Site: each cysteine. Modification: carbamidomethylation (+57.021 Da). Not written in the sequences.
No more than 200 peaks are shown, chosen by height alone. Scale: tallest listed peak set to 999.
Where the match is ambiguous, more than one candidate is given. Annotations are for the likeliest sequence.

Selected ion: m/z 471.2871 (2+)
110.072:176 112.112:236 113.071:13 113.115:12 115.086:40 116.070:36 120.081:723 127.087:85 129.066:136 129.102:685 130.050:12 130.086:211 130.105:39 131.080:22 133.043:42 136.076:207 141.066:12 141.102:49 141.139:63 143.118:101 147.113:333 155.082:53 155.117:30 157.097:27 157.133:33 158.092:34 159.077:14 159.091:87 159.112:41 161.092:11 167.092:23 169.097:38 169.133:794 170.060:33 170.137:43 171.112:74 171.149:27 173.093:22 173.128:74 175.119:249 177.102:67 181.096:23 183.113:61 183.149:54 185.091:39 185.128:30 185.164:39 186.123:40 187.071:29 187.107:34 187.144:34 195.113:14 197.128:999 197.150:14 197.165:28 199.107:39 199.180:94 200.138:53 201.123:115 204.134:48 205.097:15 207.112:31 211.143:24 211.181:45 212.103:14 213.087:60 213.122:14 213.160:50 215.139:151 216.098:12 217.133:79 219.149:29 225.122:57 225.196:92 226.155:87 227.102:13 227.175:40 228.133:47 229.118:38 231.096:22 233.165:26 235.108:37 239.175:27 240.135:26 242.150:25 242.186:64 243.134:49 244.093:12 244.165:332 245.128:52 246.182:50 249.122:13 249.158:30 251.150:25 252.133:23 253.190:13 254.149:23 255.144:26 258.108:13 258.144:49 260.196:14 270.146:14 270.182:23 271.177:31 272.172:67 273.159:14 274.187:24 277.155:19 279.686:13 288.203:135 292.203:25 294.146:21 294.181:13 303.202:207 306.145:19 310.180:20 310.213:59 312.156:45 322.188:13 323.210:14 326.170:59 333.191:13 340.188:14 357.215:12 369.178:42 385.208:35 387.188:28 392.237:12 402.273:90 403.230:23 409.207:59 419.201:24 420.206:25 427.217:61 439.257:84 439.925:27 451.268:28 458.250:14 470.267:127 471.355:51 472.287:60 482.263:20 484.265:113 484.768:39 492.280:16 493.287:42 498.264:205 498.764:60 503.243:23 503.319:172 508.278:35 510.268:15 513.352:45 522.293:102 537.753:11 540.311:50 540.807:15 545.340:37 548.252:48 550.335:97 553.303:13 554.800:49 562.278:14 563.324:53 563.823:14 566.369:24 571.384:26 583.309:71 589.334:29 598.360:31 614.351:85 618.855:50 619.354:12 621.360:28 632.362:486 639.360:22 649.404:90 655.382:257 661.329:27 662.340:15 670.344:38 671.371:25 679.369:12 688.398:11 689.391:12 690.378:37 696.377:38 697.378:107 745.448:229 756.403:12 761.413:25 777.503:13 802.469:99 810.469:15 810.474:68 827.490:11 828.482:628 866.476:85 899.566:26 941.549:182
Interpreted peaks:
mz,ion
147.113,y1 +K
246.182,y2 +V
303.202,y3 +G
402.273,y4 +V
503.319,y5 +T
632.362,y6 +E
745.448,y7 +L
802.469,y8 +G
197.128,b2 +(+26)-IG
310.213,b3 +L
439.257,b4 +E
540.311,b5 +T
129.102,y1-H2O
130.086,y1-NH3
614.351,y6-H2O
292.203,b3-H2O
522.293,b5-H2O
621.360,b6-H2O
112.112,a1
169.133,a2
240.135,int TVG-H2O
258.144,int TVG
357.215,int TVGV
387.188,int ETVG
113.115,a1 M+1
130.105,y1-H2O M+1
170.137,a2 M+1
Ranked matches:
1. (+26)-IGLETVGVK [65%]

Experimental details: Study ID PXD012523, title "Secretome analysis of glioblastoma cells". The sample comes from Homo sapiens. Recorded for this sample: strain: LN308 glioblastoma cell line; material: conditioned medium (secretome); medium: serum-free DMEM; extract: ethanol-precipitated proteins, tryptic digest. Digested with trypsin. Source instrument: Q Exactive.